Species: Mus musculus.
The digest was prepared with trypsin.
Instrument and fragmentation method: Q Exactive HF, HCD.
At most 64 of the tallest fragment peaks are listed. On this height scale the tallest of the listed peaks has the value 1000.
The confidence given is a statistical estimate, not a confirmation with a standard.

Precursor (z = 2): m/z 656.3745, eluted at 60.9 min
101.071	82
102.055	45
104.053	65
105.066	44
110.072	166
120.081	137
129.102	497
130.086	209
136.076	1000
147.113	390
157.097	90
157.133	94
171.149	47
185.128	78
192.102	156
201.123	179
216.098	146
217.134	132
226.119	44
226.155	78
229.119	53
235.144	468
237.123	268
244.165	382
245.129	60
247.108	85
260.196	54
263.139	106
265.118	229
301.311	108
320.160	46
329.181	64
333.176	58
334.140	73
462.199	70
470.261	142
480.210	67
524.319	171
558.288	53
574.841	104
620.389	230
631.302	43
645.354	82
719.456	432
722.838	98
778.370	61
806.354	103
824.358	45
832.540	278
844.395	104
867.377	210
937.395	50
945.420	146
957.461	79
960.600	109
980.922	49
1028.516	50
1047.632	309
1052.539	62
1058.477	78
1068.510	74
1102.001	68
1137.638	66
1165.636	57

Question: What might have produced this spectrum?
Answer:
- YTSQIVGRFIK 99%

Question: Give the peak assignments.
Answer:
101.071,immonium Q
120.081,immonium F
129.102,y1-H2O
130.086,y1-NH3
136.076,immonium Y
147.113,y1
157.097,internal VG
216.098,internal SQ
237.123,a2
247.108,b2-H2O
260.196,y2
265.118,b2
329.181,internal SQI
334.140,b3-H2O
462.199,b4-H2O
480.210,b4
524.319,y9²⁺
574.841,y10²⁺
620.389,y5
719.456,y6
832.540,y7
960.600,y8
1047.632,y9
1137.638,a10
1165.636,b10

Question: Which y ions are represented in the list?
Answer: y1, y2, y5, y6, y7, y8, y9 and y10.

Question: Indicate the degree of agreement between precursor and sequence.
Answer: The m/z calculates to 656.3746, so the error is -0.2 ppm.

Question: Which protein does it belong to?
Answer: COP9 signalosome complex subunit 3 (Cops3, O88543), residues 244 to 254 (not unique: other genes encoding it, 1).